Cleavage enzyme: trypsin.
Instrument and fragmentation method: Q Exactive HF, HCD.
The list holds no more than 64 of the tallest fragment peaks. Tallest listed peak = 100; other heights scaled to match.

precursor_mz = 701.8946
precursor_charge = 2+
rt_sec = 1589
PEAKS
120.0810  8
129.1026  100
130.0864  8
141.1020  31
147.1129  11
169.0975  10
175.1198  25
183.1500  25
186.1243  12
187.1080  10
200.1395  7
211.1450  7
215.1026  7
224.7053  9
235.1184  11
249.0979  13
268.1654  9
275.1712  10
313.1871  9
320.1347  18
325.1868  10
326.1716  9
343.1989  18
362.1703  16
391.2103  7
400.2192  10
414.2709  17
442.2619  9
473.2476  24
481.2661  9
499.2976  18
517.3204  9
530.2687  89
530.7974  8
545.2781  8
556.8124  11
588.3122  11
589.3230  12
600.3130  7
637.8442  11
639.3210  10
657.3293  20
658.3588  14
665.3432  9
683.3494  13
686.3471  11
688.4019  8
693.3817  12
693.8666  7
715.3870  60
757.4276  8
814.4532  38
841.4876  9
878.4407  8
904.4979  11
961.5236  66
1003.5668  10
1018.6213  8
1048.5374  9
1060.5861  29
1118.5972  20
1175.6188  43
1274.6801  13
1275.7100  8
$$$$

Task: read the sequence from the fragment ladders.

Since the precursor at m/z 701.8946 has charge 2+, its neutral mass is 1401.775 Da.

y-ion ladder, read starting at the C-terminus, from H2O plus a proton (19.018):
y1 175.1198: +156.1020 = R
y 473.2476: +298.1278 = an unread stretch
y 530.2687: +57.0211 = G
y 715.3870: +185.1183 = K(+57.02)
y 814.4532: +99.0662 = V
y 961.5236: +147.0704 = F
y 1060.5861: +99.0625 = V
y 1175.6188: +115.0327 = D
y 1274.6801: +99.0613 = V
Taking the last y ion from MH+ leaves 128.10 = K

b ladder as read from the N-terminus, with a proton (1.007) as the base:
b 343.1989: +342.1916 = perhaps R + W (order unknown)
b 442.2619: +99.0630 = V
b 589.3230: +147.0611 = F
b 688.4019: +99.0789 = V

Together the steps give KVDVFVK(cam)G<298.1278>R, with each open stretch written as its mass.

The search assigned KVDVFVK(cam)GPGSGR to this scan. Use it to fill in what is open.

298.1278: PGSG, 298.128 by calculation
Its calculated mass is 1401.773 Da, and the precursor gives 1401.775.

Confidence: strong, 90%
Peak labels: 175.12 = y1 | 473.25 = y5 | 530.27 = y6 | 715.39 = y7 | 814.45 = y8 | 961.52 = y9 | 481.27 = y9++ | 1060.59 = y10 | 530.80 = y10++ | 1175.62 = y11 | 588.31 = y11++ | 1274.68 = y12 | 637.84 = y12++ | 343.20 = b3 | 442.26 = b4 | 589.32 = b5 | 688.40 = b6 | 211.15 = b2-NH3 | 325.19 = b3-H2O | 326.17 = b3-NH3 | 414.27 = a4 | 693.38 = prec-NH3++ | 187.11 = internal VD-CO | 215.10 = internal VD | 362.17 = internal DVF | 120.08 = Imm-F